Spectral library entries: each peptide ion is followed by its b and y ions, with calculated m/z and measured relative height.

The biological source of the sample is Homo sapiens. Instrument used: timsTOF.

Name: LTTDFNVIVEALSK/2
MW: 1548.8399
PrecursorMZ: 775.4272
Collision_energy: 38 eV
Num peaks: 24
215.139 93 b(2)
234.145 88 y(2)
316.187 21 b(3)
347.229 74 y(3)
418.266 231 y(4)
431.214 188 b(4)
547.309 388 y(5)
578.282 202 b(5)
646.377 112 y(6)
692.325 97 b(6)
759.461 999 y(7)
791.393 234 b(7)
858.529 351 y(8)
904.477 70 b(8)
972.572 407 y(9)
1003.546 20 b(9)
1119.641 219 y(10)
1132.589 17 b(10)
1203.626 31 b(11)
1234.668 149 y(11)
1316.710 37 b(12)
1335.715 214 y(12)
1403.742 14 b(13)
1436.763 25 y(13)

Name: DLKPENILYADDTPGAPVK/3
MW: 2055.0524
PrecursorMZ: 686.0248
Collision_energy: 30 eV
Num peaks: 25
343.234 165 y(3)
405.721 398 b(7)++
414.271 172 y(4)
462.263 271 b(8)++
471.293 172 y(5)
543.795 302 b(9)++
567.277 529 y(11)++
568.345 391 y(6)
579.314 999 b(10)++
583.309 302 b(5)
623.819 165 y(12)++
669.393 481 y(7)
680.361 209 y(13)++
694.341 182 b(12)++
697.352 374 b(6)
744.865 388 b(13)++
784.420 302 y(8)
793.391 340 b(14)++
810.436 384 b(7)
899.447 306 y(9)
923.520 440 b(8)
970.484 158 y(10)
1086.583 316 b(9)
1133.547 258 y(11)
1157.620 185 b(10)

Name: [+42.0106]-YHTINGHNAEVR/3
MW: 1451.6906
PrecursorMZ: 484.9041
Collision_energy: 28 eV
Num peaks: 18
274.187 418 y(2)
343.140 296 b(2)
363.188 108 y(6)++
391.699 613 y(7)++
403.230 129 y(3)
444.188 348 b(3)
448.720 999 y(8)++
474.267 599 y(4)
490.223 299 b(8)++
505.262 655 y(9)++
555.786 414 y(10)++
557.272 359 b(4)
588.310 714 y(5)
624.316 233 y(11)++
725.369 216 y(6)
782.390 254 y(7)
896.433 171 y(8)
1009.517 143 y(9)

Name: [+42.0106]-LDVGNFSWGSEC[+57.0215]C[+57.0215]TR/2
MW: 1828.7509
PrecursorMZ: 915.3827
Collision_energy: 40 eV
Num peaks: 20
271.129 280 b(2)
370.197 167 b(3)
427.219 141 b(4)
436.197 328 y(3)
541.262 999 b(5)
596.228 167 y(4)
688.330 787 b(6)
725.271 203 y(5)
775.362 379 b(7)
812.303 118 y(6)
869.324 627 y(7)
961.441 137 b(8)
1018.463 106 b(9)
1055.403 396 y(8)
1142.435 325 y(9)
1289.504 221 y(10)
1394.568 127 b(12)
1403.547 146 y(11)
1460.568 221 y(12)
1559.637 108 y(13)

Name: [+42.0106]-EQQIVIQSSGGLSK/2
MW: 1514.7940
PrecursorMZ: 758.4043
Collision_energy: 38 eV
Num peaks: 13
300.119 350 b(2)
428.178 841 b(3)
461.272 372 y(5)
541.262 423 b(4)
548.304 248 y(6)
635.336 480 y(7)
640.330 999 b(5)
753.414 226 b(6)
763.394 796 y(8)
876.479 350 y(9)
975.547 367 y(10)
1088.631 615 y(11)
1216.690 576 y(12)

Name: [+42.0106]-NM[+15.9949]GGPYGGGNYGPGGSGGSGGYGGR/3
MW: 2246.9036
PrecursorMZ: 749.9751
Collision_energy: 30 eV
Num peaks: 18
289.162 372 y(3)
355.664 705 y(8)++
427.691 488 y(10)++
452.225 344 y(4)
509.247 266 y(5)
533.239 777 y(13)++
561.750 999 y(14)++
566.268 372 y(6)
643.281 633 y(15)++
653.300 233 y(7)
710.322 278 y(8)
757.324 599 y(18)++
767.343 389 y(9)
854.375 361 y(10)
911.397 216 y(11)
968.418 289 y(12)
1065.471 322 y(13)
1122.492 311 y(14)

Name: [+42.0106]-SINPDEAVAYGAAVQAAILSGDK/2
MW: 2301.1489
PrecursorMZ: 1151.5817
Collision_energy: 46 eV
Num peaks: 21
262.140 364 y(2)
406.193 856 y(4)
519.277 585 y(5)
632.361 428 y(6)
698.299 335 b(6)
703.398 293 y(7)
769.336 999 b(7)
774.436 557 y(8)
868.405 342 b(8)
902.494 906 y(9)
939.442 293 b(9)
1001.563 400 y(10)
1072.600 557 y(11)
1102.505 535 b(10)
1143.637 428 y(12)
1159.527 243 b(11)
1200.658 692 y(13)
1230.564 421 b(12)
1301.601 371 b(13)
1400.669 221 b(14)
1434.759 385 y(15)

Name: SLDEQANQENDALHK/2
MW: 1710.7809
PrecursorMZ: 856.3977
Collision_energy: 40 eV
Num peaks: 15
316.150 465 b(3)
397.256 307 y(3)
445.193 908 b(4)
468.293 783 y(4)
573.251 545 b(5)
583.320 999 y(5)
644.289 340 b(6)
697.363 477 y(6)
758.332 693 b(7)
826.405 579 y(7)
886.390 931 b(8)
954.464 919 y(8)
1068.507 579 y(9)
1139.544 420 y(10)
1244.503 511 b(11)

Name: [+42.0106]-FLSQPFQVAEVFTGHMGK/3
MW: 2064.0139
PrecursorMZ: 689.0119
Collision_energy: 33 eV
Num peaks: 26
303.170 552 b(2)
390.202 486 b(3)
438.723 333 y(8)++
472.234 346 y(4)
503.245 329 y(9)++
518.261 622 b(4)
529.255 184 y(5)
538.763 337 y(10)++
615.314 381 b(5)
630.303 162 y(6)
762.382 337 b(6)
774.387 648 y(14)++
777.371 294 y(7)
838.417 368 y(15)++
876.440 434 y(8)
881.933 999 y(16)++
890.441 237 b(7)
938.475 408 y(17)++
989.509 289 b(8)
1005.482 557 y(9)
1076.519 228 y(10)
1175.588 228 y(11)
1189.589 368 b(10)
1288.657 175 b(11)
1303.646 294 y(12)
1547.767 263 y(14)

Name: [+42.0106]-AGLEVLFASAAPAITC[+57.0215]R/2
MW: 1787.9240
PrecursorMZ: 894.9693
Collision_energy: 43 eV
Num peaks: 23
284.160 194 b(3)
335.150 28 y(2)
413.203 659 b(4)
436.197 173 y(3)
512.271 999 b(5)
549.281 39 y(4)
620.318 20 y(5)
625.356 712 b(6)
717.371 671 y(6)
772.424 287 b(7)
788.408 440 y(7)
843.461 122 b(8)
859.445 242 y(8)
930.493 31 b(9)
946.477 320 y(9)
1001.530 21 b(10)
1017.515 323 y(10)
1072.567 20 b(11)
1164.583 197 y(11)
1277.667 65 y(12)
1353.741 15 b(14)
1376.735 33 y(13)
1505.778 12 y(14)